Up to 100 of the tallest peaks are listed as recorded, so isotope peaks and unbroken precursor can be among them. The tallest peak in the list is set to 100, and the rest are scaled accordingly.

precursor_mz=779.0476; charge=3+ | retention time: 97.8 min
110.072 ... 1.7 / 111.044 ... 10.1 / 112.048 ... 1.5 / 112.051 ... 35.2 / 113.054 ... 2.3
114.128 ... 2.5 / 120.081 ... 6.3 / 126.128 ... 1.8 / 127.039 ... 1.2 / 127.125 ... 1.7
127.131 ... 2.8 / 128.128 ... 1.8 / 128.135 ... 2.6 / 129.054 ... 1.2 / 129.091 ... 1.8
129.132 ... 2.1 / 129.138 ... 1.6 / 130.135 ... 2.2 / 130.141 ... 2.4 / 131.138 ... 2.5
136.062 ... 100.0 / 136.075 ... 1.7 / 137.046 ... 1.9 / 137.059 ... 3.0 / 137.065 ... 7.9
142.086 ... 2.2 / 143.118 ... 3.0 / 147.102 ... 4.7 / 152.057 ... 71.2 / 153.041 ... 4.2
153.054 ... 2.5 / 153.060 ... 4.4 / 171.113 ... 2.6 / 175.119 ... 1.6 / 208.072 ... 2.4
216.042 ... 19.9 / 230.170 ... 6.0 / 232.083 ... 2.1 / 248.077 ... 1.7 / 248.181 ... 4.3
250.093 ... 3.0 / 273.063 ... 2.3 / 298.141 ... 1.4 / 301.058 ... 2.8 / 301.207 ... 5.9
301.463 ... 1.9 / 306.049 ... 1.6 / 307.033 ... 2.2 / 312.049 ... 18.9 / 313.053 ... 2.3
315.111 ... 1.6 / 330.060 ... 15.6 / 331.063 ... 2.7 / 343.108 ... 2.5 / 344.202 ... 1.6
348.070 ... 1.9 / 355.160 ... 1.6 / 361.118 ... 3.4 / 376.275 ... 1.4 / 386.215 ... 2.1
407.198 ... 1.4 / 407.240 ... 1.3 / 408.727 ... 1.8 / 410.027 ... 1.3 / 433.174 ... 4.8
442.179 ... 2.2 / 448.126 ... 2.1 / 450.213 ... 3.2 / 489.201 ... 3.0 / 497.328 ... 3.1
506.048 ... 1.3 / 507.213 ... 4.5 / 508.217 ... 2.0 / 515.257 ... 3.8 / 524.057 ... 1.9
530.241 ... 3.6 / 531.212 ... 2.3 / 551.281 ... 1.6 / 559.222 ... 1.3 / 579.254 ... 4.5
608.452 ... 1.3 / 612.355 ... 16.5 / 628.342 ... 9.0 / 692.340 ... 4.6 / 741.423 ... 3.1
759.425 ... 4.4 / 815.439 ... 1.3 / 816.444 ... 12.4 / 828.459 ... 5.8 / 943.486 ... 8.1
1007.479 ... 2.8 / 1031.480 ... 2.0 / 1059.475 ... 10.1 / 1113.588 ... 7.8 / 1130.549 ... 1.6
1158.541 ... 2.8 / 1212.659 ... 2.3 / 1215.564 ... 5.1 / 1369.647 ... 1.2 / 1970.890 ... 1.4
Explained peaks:
175.119  y(1)
450.213  y(3)
579.254  y(4)
692.340  y(5)
1007.479  y(8)
301.207  b(1)
497.328  b(3)
612.355  b(4)
759.425  b(5)
816.444  b(6)
1059.475  b(7)
1158.541  b(8)
1215.564  b(9)
386.215  y(3)-CH4SO
515.257  y(4)-CH4SO
628.342  y(5)-CH4SO
741.423  y(6)-CH4SO
828.459  y(7)-CH4SO
943.486  y(8)-CH4SO
1113.588  y(10)-CH4SO
1212.659  y(11)-CH4SO
1031.480  a(7)
1130.549  a(8)
120.081  imm F
136.075  imm Y
216.042  imm Y(ph)
230.170  intact tag
126.128  reporter ion
127.125  reporter ion
127.131  reporter ion
128.128  reporter ion
128.135  reporter ion
129.132  reporter ion
129.138  reporter ion
130.135  reporter ion
130.141  reporter ion
131.138  reporter ion
Best candidate: [TMT6plex]-APVDFGY[Phospho]VGIDSILEQM[Oxidation]R
P(correct): 99%
Calculated mass: 2334.1170 Da; Bonds covered: 13 of 17; From protein: Septin-9 (SEPTIN9, Q9UHD8); Protein's organism: Homo sapiens; Observed mass: 2334.121 Da

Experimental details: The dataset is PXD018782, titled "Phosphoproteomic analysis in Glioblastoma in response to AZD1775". Derived from Homo sapiens. The peptides result from digestion with trypsin. Method used for fragmentation: HCD.